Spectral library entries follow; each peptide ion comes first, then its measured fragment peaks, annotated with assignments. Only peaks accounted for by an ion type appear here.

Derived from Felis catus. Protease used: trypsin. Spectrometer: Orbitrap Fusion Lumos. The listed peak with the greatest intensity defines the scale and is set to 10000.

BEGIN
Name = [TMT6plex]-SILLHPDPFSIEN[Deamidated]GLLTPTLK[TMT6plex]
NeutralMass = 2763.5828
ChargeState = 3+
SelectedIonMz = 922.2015
Product m/z & Abundance & Annotation \\
110.071 & 2213 & H immonium \\
120.081 & 884 & F immonium \\
199.106 & 483 & internal-TP \\
213.086 & 718 & internal-PD \\
217.133 & 862 & internal-PF-CO \\
230.169 & 3350 & tag ion \\
245.128 & 858 & internal-PF \\
314.149 & 931 & internal-PFS-H2O \\
317.202 & 998 & b1 \\
332.159 & 907 & internal-PFS \\
376.275 & 4570 & y1 \\
397.260 & 1115 & b5^2 \\
430.287 & 1367 & b2 \\
489.358 & 1658 & y2 \\
503.299 & 5947 & b7^2 \\
543.369 & 4211 & b3 \\
551.825 & 671 & b8^2 \\
590.407 & 967 & y3 \\
625.358 & 837 & b9^2 \\
628.460 & 749 & a4 \\
656.452 & 8701 & b4 \\
659.872 & 2128 & b10-H2O^2 \\
668.874 & 1407 & b10^2 \\
687.458 & 10000 & y4 \\
716.410 & 997 & b11-H2O^2 \\
716.914 & 1261 & b11-H2O^2 iso1 \\
765.517 & 1337 & a5 \\
788.504 & 2700 & y5 \\
789.939 & 1387 & b12^2 \\
790.442 & 2146 & b12^2 iso1 \\
793.511 & 5347 & b5 \\
847.452 & 1455 & b13^2 \\
847.952 & 1818 & b13^2 iso1 \\
875.965 & 1564 & b14^2 \\
876.461 & 2247 & b14^2 iso1 \\
901.590 & 2208 & y6 \\
1005.591 & 2258 & b7 \\
1014.673 & 781 & y7 \\
1071.699 & 1597 & y8 \\
1186.721 & 1063 & y9 \\
1315.752 & 698 & y10 \\
END
ID confidence: 0.99

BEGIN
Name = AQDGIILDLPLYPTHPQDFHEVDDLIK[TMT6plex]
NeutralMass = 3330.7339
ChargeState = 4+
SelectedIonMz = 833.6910
Product m/z & Abundance & Annotation \\
110.071 & 3416 & H immonium \\
136.075 & 2432 & Y immonium \\
183.076 & 3059 & b2-NH3 \\
183.149 & 3196 & internal-LP-CO \\
199.180 & 2056 & internal-II-CO \\
200.102 & 4399 & b2 \\
201.122 & 1219 & internal-LD-CO \\
211.143 & 5352 & internal-LP \\
226.118 & 1953 & internal-PQ \\
227.175 & 1813 & internal-II \\
229.117 & 1604 & internal-LD \\
230.169 & 3940 & tag ion \\
244.092 & 1775 & internal-QD \\
284.196 & 1583 & internal-GII \\
286.139 & 7085 & internal-DGI \\
315.130 & 1630 & b3 \\
326.170 & 1899 & internal-DLP \\
336.165 & 1482 & internal-PTH \\
342.201 & 6484 & internal-ILD \\
355.124 & 2333 & b4-NH3 \\
372.151 & 1328 & b4 \\
374.206 & 2527 & internal-PLY \\
376.275 & 10000 & y1 \\
399.223 & 2314 & internal-DGII \\
439.256 & 1492 & internal-LDLP \\
457.239 & 2983 & a5 \\
485.235 & 1198 & b5 \\
489.359 & 4312 & y2 \\
602.443 & 4907 & y3 \\
709.364 & 1678 & internal-PLYPTH \\
717.469 & 3311 & y4 \\
798.413 & 1505 & y18^3 \\
842.938 & 6870 & y12^2 \\
902.462 & 1376 & y13-H2O^2 \\
902.964 & 2466 & y13-NH3^2 \\
911.469 & 1400 & y13^2 \\
931.562 & 4438 & y6 \\
1001.507 & 1262 & y15-H2O^2 \\
1010.517 & 9888 & y15^2 \\
1060.608 & 4041 & y7 \\
1092.051 & 2957 & y16^2 \\
1197.116 & 8359 & y18^2 \\
1344.738 & 1387 & y9 \\
1684.862 & 3025 & y12 \\
END
ID confidence: 0.99

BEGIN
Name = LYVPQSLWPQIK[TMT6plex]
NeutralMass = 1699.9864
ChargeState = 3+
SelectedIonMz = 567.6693
Product m/z & Abundance & Annotation \\
136.075 & 3270 & Y immonium \\
159.091 & 4992 & W immonium \\
230.169 & 4646 & tag ion \\
249.159 & 4200 & a2 \\
277.154 & 2664 & b2 \\
295.139 & 1845 & internal-PQS-H2O \\
313.150 & 2346 & internal-PQS \\
349.225 & 840 & y4-NH3^2 \\
357.738 & 3643 & y4^2 \\
376.274 & 6804 & y1 \\
426.234 & 1800 & internal-PQSL \\
489.358 & 6590 & y2 \\
600.390 & 1915 & y3-NH3 \\
601.327 & 2845 & b5 \\
612.311 & 1243 & internal-PQSLW \\
617.417 & 2607 & y3 \\
714.469 & 10000 & y4 \\
900.549 & 1251 & y5 \\
END
ID confidence: 0.99